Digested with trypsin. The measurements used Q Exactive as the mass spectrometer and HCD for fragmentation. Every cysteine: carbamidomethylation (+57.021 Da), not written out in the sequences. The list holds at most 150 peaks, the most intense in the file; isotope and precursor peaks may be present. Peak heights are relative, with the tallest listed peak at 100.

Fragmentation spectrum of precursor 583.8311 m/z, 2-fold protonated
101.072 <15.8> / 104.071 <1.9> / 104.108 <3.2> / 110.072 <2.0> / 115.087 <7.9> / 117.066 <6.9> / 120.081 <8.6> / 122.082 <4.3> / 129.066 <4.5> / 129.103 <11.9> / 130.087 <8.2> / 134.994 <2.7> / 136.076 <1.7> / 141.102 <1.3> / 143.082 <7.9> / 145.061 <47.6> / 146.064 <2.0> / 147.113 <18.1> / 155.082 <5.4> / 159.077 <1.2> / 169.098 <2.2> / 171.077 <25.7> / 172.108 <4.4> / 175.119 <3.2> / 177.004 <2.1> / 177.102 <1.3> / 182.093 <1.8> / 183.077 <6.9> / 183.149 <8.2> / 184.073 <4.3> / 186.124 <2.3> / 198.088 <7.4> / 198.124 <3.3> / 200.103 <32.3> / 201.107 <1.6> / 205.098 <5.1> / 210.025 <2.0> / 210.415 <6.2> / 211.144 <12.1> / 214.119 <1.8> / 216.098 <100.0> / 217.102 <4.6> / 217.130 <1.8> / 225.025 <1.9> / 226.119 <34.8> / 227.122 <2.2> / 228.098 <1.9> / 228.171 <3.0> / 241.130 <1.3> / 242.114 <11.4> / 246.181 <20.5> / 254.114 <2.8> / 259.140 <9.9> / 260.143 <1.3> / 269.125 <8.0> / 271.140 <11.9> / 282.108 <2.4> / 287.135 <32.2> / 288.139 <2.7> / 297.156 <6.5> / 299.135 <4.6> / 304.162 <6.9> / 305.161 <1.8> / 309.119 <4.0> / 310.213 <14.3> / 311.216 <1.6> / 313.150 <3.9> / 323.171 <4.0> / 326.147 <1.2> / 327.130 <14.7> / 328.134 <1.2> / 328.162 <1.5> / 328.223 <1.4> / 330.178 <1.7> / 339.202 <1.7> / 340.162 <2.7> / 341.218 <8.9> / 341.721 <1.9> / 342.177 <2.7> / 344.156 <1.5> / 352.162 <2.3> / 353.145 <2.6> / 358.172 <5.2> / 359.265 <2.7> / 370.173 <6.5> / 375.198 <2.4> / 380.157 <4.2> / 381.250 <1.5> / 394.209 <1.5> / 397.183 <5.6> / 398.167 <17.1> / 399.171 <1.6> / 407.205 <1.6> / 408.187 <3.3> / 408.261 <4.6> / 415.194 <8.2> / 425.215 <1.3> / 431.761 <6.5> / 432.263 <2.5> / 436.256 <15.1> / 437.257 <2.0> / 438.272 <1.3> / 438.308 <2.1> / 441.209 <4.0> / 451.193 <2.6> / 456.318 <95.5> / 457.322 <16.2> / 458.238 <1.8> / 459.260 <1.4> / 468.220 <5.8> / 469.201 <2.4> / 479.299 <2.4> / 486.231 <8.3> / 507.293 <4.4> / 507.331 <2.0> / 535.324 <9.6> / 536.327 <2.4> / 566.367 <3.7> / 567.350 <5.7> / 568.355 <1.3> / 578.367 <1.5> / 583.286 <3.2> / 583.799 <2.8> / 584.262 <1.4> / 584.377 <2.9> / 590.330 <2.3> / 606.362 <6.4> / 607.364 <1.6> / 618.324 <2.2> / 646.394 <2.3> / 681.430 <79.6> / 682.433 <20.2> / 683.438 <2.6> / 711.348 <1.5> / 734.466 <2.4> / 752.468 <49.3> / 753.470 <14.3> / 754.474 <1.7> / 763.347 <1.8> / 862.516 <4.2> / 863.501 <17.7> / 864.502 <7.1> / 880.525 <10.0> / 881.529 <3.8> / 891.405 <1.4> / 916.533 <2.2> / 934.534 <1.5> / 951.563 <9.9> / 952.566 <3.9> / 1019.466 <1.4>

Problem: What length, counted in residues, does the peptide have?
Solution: It has 12 residues.

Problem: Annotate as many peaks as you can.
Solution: 147.11 -> y1 +K, 246.18 -> y2 +V, 359.27 -> y3 +I, 456.32 -> y4 +P, 681.43 -> y6 +PQ, 341.22 -> y6++, 752.47 -> y7 +A, 880.53 -> y8 +Q, 951.56 -> y9 +A, 145.06 -> b2 +SG, 216.10 -> b3 +A, 287.14 -> b4 +A, 415.19 -> b5 +Q, 486.23 -> b6 +A, 711.35 -> b8 +PQ, 129.10 -> y1-H2O, 130.09 -> y1-NH3, 228.17 -> y2-H2O, 438.31 -> y4-H2O, 567.35 -> y5-NH3, 863.50 -> y8-NH3, 934.53 -> y9-NH3, 198.09 -> b3-H2O, 269.13 -> b4-H2O, 397.18 -> b5-H2O, 398.17 -> b5-NH3, 468.22 -> b6-H2O, 469.20 -> b6-NH3, 117.07 -> a2, 259.14 -> a4, 458.24 -> a6, 115.09 -> internal AA-CO, 129.07 -> internal GA, 141.10 -> internal AP-CO, 143.08 -> internal AA, 169.10 -> internal AP, 172.11 -> internal AQ-CO, 183.15 -> internal PI-CO, 198.12 -> internal PQ-CO, 200.10 -> internal AQ, 211.14 -> internal PI, 226.12 -> internal PQ, 271.14 -> internal AAQ, 297.16 -> internal QAP, 310.21 -> internal PIV, 323.17 -> internal PQP, 328.16 -> internal GAAQ, 339.20 -> internal QPI, 342.18 -> internal AAQA, 394.21 -> internal APQP, 425.22 -> internal QAPQ, 436.26 -> internal PQPI, 438.27 -> internal QPIV, 535.32 -> internal PQPIV, 101.07 -> Q immonium, 146.06 -> b2 13C, 201.11 -> internal AQ 13C, 217.10 -> b3 13C, 227.12 -> internal PQ 13C, 260.14 -> a4 13C, 288.14 -> b4 13C, 311.22 -> internal PIV 13C, 341.72 -> y6++ 13C, 399.17 -> b5-NH3 13C, 437.26 -> internal PQPI 13C, 457.32 -> y4 13C, 536.33 -> internal PQPIV 13C, 568.36 -> y5-NH3 13C, 682.43 -> y6 13C, 683.44 -> y6 13C2, 753.47 -> y7 13C, 754.47 -> y7 13C2, 864.50 -> y8-NH3 13C, 881.53 -> y8 13C, 952.57 -> y9 13C

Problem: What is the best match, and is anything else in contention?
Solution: SGAAQAPQPIVK (confident)

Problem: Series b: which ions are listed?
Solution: b2, b3, b4, b5, b6 and b8.